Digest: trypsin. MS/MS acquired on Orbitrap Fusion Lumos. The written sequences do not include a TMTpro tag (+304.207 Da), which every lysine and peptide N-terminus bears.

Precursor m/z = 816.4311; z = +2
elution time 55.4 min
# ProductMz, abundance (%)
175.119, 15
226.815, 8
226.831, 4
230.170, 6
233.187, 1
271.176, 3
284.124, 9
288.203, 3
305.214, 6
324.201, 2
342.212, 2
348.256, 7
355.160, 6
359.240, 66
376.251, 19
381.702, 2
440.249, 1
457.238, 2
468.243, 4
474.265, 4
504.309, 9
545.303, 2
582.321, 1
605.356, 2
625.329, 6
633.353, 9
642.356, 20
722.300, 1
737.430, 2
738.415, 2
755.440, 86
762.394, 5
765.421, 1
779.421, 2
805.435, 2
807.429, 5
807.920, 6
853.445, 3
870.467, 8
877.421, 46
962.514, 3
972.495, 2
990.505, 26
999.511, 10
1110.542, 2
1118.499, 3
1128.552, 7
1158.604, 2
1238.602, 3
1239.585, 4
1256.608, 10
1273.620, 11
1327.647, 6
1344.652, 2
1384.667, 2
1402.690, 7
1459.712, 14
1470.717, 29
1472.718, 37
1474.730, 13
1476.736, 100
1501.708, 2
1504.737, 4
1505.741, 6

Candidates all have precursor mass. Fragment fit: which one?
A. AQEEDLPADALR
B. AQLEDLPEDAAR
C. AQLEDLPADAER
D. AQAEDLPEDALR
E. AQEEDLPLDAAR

AQEEDLPADALR, choice A. Per candidate, the matched b and y ions number 20 for A, 5 for B, 5 for C, 11 for D and 14 for E.

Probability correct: 0.99
Assignments:
175.119,y1
271.176,y2-NH3
284.124,internal PAD
288.203,y2
305.214,whole tag
342.212,y3-NH3
348.256,a1
355.160,internal PADA
359.240,y3
376.251,b1
457.238,y4-NH3
468.243,internal PADAL
474.265,y4
504.309,b2
545.303,y5
605.356,a3
625.329,y6-NH3
633.353,b3
642.356,y6
737.430,y7-H2O
738.415,y7-NH3
755.440,y7
762.394,b4
807.429,parent-H2O 2+
807.920,parent-NH3 2+
853.445,y8-NH3
870.467,y8
877.421,b5
962.514,a6
972.495,b6-H2O
990.505,b6
999.511,y9
1110.542,y10-H2O
1128.552,y10
1158.604,b8
1238.602,y11-H2O
1239.585,y11-NH3
1256.608,y11
1273.620,b9
1344.652,b10